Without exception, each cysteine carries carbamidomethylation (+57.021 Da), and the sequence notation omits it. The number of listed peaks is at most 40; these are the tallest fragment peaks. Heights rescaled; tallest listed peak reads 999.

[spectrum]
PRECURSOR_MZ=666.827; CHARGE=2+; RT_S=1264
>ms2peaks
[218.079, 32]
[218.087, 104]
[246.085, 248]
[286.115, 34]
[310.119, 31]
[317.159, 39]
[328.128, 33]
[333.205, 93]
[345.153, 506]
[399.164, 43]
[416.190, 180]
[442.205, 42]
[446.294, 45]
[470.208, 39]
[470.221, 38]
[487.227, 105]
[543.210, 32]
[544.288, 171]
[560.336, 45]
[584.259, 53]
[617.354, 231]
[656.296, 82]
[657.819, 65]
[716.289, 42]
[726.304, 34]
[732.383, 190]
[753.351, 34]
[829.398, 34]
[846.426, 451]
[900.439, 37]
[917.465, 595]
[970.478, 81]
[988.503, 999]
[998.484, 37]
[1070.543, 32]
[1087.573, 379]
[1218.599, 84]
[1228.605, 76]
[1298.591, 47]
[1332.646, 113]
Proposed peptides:
1. NMVAANDGNISVK (confidence 0.99)
Modifications: none; Calculated mass: 1331.6503 Da; Bond coverage: 10 of 12
Explained peaks:
y3	333.205
y4	446.294
y5	560.336
y6	617.354
y7	732.383
y8	846.426
y9	917.465
y10	988.503
y11	1087.573
y11^2	544.288
y12	1218.599
b2	246.085
b3	345.153
b4	416.190
b5	487.227
b7	716.289
y8-NH3	829.398
y9-NH3	900.439
y10-H2O	970.478
y11-NH3	1070.543
b3-NH3	328.128
b4-NH3	399.164
b5-NH3	470.208
b6-NH3	584.259
a3	317.159
p-H2O^2	657.819
p	1332.646

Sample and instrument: The peptides result from digestion with trypsin.